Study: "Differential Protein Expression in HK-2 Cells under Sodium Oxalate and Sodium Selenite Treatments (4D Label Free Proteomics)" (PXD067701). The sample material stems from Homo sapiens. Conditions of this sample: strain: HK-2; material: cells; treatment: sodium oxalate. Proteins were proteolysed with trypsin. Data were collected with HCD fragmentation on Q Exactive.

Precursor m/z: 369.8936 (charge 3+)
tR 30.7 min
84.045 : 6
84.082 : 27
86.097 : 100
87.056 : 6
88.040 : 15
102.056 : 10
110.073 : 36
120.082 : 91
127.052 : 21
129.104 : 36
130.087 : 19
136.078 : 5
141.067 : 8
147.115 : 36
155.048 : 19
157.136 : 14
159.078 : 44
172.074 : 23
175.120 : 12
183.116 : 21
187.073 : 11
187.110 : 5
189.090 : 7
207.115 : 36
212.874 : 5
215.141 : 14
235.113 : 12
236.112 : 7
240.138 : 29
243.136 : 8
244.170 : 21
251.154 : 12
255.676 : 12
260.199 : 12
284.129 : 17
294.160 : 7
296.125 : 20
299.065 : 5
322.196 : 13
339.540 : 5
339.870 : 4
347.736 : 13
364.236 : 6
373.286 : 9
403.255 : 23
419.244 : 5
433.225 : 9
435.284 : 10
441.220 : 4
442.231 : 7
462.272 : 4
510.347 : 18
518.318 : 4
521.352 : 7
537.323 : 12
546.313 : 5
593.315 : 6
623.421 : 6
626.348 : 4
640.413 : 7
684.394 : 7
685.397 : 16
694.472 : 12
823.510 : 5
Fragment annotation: 84.05 is E-H2O immonium | 84.08 is K-NH3 immonium | 86.10 is L/I immonium | 87.06 is N immonium | 102.06 is E immonium | 110.07 is H immonium | 129.10 is y1-H2O | 130.09 is y1-NH3 | 147.12 is y1 | 155.05 is b2-NH3 | 172.07 is b2 | 255.68 is y4++ | 260.20 is y2 | 347.74 is y6++ | 364.24 is internal IHI | 373.29 is y3 | 403.26 is y7-H2O++ | 510.35 is y4 | 623.42 is y5 | 694.47 is y6 | 823.51 is y7
Assignment: GNLEAIHIIK [confident, 99%]
Calculated monoisotopic mass: 1106.6448 Da; Bonds covered: 8 of 9; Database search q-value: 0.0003; Source protein: T-complex protein 1 subunit beta (CCT2, P78371); Position in protein: 194-203; Precursor neutral mass: 1106.659 Da